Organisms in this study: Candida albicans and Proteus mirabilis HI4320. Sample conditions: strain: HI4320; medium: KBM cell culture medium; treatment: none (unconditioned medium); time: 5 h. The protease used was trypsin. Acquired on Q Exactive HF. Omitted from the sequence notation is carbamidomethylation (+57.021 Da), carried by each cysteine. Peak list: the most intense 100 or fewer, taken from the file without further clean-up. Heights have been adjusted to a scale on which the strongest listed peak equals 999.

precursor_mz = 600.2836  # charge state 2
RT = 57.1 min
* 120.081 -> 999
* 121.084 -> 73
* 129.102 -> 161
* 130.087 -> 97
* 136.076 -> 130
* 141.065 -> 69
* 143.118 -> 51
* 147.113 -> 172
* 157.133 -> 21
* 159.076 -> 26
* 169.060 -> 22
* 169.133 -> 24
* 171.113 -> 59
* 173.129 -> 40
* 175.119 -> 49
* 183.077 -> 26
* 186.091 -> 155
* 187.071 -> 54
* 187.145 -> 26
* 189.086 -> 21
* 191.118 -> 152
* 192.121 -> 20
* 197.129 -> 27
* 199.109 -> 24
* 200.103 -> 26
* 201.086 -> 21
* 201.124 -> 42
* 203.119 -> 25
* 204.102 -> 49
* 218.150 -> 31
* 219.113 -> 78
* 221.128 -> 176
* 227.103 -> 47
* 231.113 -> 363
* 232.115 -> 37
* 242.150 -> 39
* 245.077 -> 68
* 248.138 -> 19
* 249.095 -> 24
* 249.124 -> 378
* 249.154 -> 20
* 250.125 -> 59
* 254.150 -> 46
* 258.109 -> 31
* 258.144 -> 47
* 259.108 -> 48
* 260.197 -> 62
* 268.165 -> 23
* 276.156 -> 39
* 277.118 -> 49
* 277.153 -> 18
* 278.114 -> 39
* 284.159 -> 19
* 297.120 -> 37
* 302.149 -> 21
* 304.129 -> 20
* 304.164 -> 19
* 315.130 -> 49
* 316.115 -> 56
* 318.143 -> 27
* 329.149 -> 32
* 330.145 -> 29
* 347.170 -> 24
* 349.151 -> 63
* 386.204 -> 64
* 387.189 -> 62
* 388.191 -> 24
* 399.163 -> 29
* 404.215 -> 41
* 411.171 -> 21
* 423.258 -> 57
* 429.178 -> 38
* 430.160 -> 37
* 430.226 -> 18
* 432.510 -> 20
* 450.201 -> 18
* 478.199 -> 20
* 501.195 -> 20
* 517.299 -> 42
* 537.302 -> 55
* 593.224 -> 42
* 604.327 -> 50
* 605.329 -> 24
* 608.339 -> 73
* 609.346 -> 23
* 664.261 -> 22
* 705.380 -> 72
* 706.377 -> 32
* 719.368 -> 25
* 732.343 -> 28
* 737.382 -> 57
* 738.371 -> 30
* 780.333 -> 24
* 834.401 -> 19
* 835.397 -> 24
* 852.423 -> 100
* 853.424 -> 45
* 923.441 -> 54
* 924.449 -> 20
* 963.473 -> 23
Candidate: EFADEANYLK - very high
Elemental formula: C54H78N12O19
Monoisotopic mass: 1198.5506 Da
Error: +1.7 ppm
Cleavages seen: 7 of 9
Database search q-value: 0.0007
Species: Proteus mirabilis
Precursor neutral mass: 1198.553 Da
Fragment assignments: 120.081: imm. F | 121.084: imm. F M+1 | 129.102: y1-H2O | 130.087: y1-NH3 | 136.076: imm. Y | 147.113: y1 | 159.076: int. AD-CO | 183.077: int. EA-H2O | 187.071: int. AD | 191.118: int. FA-CO | 192.121: int. FA-CO M+1 | 201.086: int. EA | 219.113: int. FA | 245.077: int. DE | 249.124: a2 | 250.125: a2 M+1 | 259.108: b2-H2O | 260.197: y2 | 277.118: b2 | 277.153: int. YL | 278.114: int. NY | 297.120: int. EAN-H2O | 315.130: int. EAN | 316.115: int. ADE | 330.145: b3-H2O | 349.151: int. ANY | 423.258: y3 | 537.302: y4 | 608.339: y5 | 609.346: y5 M+1 | 719.368: y6-H2O | 737.382: y6 | 834.401: y7-H2O | 923.441: y8 | 924.449: y8 M+1